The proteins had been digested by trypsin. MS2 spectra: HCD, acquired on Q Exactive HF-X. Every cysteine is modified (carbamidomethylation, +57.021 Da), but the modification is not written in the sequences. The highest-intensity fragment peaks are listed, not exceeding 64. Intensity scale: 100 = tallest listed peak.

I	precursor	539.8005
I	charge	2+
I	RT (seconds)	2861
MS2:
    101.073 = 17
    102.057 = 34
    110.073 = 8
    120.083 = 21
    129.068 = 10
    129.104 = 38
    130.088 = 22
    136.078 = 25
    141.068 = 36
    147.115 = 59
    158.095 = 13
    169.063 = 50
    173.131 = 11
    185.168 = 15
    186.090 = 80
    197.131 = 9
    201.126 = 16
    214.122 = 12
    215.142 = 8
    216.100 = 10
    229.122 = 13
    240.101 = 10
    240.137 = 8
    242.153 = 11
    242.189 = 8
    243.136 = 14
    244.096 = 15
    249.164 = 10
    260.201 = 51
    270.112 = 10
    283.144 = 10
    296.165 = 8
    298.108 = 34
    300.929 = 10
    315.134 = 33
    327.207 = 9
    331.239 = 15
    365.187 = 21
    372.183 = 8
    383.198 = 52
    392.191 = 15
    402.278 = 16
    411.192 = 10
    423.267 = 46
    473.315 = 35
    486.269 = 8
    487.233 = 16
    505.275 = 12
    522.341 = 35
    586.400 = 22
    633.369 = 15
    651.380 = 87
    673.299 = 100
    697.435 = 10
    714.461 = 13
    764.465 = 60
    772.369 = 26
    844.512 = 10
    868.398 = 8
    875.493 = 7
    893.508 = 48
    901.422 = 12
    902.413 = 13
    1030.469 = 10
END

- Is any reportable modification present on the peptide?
  No, none to report.

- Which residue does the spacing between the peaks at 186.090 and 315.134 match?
  The gap equals 129.044 and corresponds to glutamate (E), which has a residue mass of 129.043.

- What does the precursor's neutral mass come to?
  Result 1077.586 Da; calc: (m/z − 1.00728) × 2.

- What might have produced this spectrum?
  ANELEVYLK
Probability: 0.99

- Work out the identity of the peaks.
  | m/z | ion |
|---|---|
| 102.057 | imm E |
| 129.104 | y1-H2O |
| 130.088 | y1-NH3 |
| 136.078 | imm Y |
| 147.115 | y1 |
| 158.095 | a2 |
| 169.063 | b2-NH3 |
| 186.090 | b2 |
| 201.126 | internal EV-CO |
| 215.142 | internal EL-CO |
| 216.100 | internal NE-CO |
| 229.122 | internal EV |
| 242.189 | y2-H2O |
| 243.136 | internal EL |
| 244.096 | internal NE |
| 260.201 | y2 |
| 298.108 | b3-NH3 |
| 315.134 | b3 |
| 372.183 | internal ELE |
| 411.192 | b4-NH3 |
| 423.267 | y3 |
| 505.275 | internal LEVY |
| 522.341 | y4 |
| 633.369 | y5-H2O |
| 651.380 | y5 |
| 764.465 | y6 |
| 875.493 | y7-H2O |
| 893.508 | y7 |
Apparently also in the isolation window: NRSEADVEQIAAALK/3 at m/z 538.96, with y3 331.239, y4 402.278, y5 473.315, b4 487.233, y6 586.400, b6 673.299, y7 714.461, b7 772.369